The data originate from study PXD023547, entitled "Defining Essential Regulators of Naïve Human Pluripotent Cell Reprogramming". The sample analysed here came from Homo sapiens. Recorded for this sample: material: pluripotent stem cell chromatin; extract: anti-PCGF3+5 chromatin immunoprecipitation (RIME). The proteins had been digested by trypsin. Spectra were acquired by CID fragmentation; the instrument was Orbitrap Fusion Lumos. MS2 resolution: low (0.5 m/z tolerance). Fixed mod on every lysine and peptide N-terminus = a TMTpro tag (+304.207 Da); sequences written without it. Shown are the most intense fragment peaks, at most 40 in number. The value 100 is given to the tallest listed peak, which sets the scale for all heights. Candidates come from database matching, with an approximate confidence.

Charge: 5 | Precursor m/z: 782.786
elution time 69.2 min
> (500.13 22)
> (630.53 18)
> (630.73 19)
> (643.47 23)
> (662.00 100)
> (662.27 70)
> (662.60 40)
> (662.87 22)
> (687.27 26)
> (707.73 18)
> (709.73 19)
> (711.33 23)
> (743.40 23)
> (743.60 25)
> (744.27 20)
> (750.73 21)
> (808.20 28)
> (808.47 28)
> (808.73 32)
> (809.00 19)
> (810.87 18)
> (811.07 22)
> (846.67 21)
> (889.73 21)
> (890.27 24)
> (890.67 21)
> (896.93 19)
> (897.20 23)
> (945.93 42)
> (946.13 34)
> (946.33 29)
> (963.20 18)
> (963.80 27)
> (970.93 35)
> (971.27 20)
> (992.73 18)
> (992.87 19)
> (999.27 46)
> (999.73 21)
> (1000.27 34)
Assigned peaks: 808.73 is y13(2+); 890.27 is y14(2+); 963.80 is y15(2+); 992.73 is b12(2+); 999.27 is y16(2+) or y8
Possible identities:
* ADN[Deamidated]NFNKEQQNAFYEILNM[Oxidation]PNLNEEQR via the M+1 peak, probability 35%
* ADNNFNKEQ[Deamidated]QNAFYEILNM[Oxidation]PNLNEEQR via the M+1 peak, probability 10%